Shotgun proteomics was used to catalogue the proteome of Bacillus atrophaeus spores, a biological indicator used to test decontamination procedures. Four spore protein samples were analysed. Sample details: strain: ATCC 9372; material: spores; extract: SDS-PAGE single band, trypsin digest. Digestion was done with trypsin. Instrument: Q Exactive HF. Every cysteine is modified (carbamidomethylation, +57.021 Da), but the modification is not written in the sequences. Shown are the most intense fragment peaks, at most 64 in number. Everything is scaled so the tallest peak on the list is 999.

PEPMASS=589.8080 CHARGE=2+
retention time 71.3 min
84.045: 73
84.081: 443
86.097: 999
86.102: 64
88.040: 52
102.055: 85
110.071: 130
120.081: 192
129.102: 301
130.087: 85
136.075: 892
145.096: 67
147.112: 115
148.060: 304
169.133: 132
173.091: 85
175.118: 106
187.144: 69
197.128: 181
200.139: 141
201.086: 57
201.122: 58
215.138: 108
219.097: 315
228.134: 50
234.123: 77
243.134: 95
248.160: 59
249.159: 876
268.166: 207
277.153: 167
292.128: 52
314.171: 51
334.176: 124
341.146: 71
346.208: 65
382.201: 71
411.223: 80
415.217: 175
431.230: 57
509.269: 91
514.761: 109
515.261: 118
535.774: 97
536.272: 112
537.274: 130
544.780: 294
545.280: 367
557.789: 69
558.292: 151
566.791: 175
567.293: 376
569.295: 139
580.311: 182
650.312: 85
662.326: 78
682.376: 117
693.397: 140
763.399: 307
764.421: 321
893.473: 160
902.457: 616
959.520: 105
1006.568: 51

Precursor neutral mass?
The calculation (m/z − 1.00728) × 2 returns 1177.601 Da.

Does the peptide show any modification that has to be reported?
Negative.

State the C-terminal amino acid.
Lysine (K)

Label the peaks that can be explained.
84.081 (imm K-NH3), 86.097 (imm L/I), 129.102 (y1-H2O), 130.087 (y1-NH3), 136.075 (imm Y), 147.112 (y1), 248.160 (y2), 249.159 (a2), 277.153 (b2), 334.176 (b3), 411.223 (y3), 569.295 (y5), 682.376 (y6), 902.457 (y8)

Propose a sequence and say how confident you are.
YIGYIGTYTK, probability 99%
Probable co-eluting peptide: ATLEALAYQAK/2 at m/z 589.82, with 173.091 (b2), 346.208 (y3), 415.217 (b4), 509.269 (y4), 580.311 (y5), 893.473 (y8)